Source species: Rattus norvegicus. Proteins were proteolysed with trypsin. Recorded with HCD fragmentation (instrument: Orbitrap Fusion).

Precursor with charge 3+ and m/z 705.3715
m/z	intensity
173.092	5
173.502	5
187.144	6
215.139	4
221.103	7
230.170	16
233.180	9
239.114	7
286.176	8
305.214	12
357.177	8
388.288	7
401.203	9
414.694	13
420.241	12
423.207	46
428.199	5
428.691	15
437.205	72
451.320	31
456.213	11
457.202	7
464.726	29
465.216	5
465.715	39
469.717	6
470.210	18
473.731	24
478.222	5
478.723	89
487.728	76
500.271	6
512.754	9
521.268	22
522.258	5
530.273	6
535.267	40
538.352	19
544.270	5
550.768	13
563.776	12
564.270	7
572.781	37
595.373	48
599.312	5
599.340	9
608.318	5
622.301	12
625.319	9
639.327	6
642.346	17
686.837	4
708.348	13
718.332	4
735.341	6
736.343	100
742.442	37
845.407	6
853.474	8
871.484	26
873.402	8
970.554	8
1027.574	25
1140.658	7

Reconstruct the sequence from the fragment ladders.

Since the precursor at m/z 705.3715 has charge 3+, its neutral mass is 2113.093 Da.

Here is the y series, read from the C-terminus and starting from water plus a proton (19.018):
y1 451.320: +432.302 = K(+304.21)
y2 538.352: +87.032 = S
y3 595.373: +57.021 = G
y4 742.442: +147.069 = F
y5 871.484: +129.042 = E
y6 970.554: +99.070 = V
y7 1027.574: +57.020 = G
y8 1140.658: +113.084 = L/I
From the end of the y ladder to the whole peptide (MH+): 973.44 = a gap, left open

The b-ion series, read from the N-terminus, with a start of 1.007 (one proton):
b1 420.241: +419.234 = D with the terminal +304.21
b2 535.267: +115.026 = D
b3 622.301: +87.034 = S
b4 736.343: +114.042 = N
b5 873.402: +137.059 = H

Across the two ladders, b 873.402 to the complement of y 1140.658: 101.05 = T

[+304.2071]-DDSNHTIGVEFGSK[+304.2071] matches; calculated mass 2113.094 Da. These steps cannot tell L from I.

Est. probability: 99%
What each peak is:
y1 451.320
y2 538.352
y3 595.373
y4 742.442
y5 871.484
y6 970.554
y7 1027.574
y8 1140.658
b1 420.241
b2 535.267
b3 622.301
b4 736.343
b5 873.402
b5^2 437.205
b6^2 487.728
b7^2 544.270
b8^2 572.781
b10^2 686.837
y5-H2O 853.474
b4-H2O 718.332
b5-H2O^2 428.199
b5-NH3^2 428.691
b6-H2O^2 478.723
b8-H2O^2 563.776
b8-NH3^2 564.270
a4 708.348
a5 845.407
TI-CO internal 187.144
TI internal 215.139
HT-H2O internal 221.103
HT internal 239.114
whole tag 305.214